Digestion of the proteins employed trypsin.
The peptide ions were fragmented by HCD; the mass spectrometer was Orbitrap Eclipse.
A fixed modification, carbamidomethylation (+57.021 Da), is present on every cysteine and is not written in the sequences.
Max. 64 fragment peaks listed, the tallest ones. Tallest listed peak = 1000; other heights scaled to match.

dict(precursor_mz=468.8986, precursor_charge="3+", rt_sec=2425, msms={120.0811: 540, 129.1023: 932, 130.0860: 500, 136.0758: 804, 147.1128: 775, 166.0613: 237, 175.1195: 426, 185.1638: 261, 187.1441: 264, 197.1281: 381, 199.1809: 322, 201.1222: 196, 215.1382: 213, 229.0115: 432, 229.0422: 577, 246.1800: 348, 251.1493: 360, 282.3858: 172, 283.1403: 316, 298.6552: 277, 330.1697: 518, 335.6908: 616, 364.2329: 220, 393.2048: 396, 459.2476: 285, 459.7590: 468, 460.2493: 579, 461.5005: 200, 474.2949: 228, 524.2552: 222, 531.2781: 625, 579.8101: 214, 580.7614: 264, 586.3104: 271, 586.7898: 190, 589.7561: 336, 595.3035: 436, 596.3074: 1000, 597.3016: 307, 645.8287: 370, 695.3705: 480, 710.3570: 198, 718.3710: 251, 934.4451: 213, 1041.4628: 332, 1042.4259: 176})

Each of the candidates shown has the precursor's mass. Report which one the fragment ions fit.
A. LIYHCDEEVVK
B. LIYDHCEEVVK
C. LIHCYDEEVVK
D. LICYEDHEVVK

Candidate C. Matched ions (b and y): 5 for A, 4 for B, 8 for C and 4 for D.

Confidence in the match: 0.99
Marked peaks:
* 129.1023 = y1-18
* 130.0860 = y1-17
* 136.0758 = immonium Y
* 147.1128 = y1
* 199.1809 = a2
* 246.1800 = y2
* 364.2329 = b3
* 474.2949 = y4
* 524.2552 = b4
* 580.7614 = y9-18(2+)
* 586.3104 = y5-17
* 589.7561 = y9(2+)
* 718.3710 = y6
* 1041.4628 = y8
* 1042.4259 = b8-18